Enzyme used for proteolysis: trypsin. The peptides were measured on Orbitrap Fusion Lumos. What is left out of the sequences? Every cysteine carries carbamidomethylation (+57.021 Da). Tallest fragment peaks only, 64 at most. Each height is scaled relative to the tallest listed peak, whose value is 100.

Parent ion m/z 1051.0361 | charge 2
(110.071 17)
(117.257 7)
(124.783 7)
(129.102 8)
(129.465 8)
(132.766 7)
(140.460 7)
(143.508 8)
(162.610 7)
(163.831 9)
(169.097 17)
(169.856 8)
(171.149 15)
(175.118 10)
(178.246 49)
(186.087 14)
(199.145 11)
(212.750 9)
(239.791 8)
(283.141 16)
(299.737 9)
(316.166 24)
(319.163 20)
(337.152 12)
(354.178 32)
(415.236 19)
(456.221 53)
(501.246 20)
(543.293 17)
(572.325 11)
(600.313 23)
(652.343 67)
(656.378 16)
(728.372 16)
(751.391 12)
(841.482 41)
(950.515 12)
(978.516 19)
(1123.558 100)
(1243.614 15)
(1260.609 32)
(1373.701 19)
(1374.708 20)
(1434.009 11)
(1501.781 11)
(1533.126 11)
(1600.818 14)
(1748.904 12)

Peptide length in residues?
Its length is 19 residues.

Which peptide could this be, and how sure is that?
ANPAFVQIHPTCIPVHGDK
Confidence: 0.99
Runners-up: none found

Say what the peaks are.
110.071 is immonium H, 129.102 is y1-H2O+, 169.097 is int. PA, 186.087 is b2+, 283.141 is b3+, 316.166 is int. PAF, 319.163 is y3+, 337.152 is b4-NH3+, 354.178 is b4+, 415.236 is int. PAFV, 456.221 is y4+, 501.246 is b5+, 543.293 is int. PAFVQ, 600.313 is b6+, 652.343 is y6+, 656.378 is int. PAFVQI, 728.372 is b7+, 751.391 is y13++, 950.515 is a9+, 978.516 is b9+, 1123.558 is y10+, 1260.609 is y11+, 1373.701 is y12+, 1374.708 is y12+ isotope, 1501.781 is y13+, 1600.818 is y14+

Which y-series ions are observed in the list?
y3, y4, y6, y10, y11, y12, y13 and y14.

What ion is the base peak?
The ion y10+ accounts for m/z 1123.558: the last 10 residues (PTCIPVHGDK), charge 1+.

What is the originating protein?
succinate dehydrogenase (sdhA, A0A0S3UKA6), residues 260 to 278.

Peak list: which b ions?
b2, b3, b4, b5, b6, b7 and b9.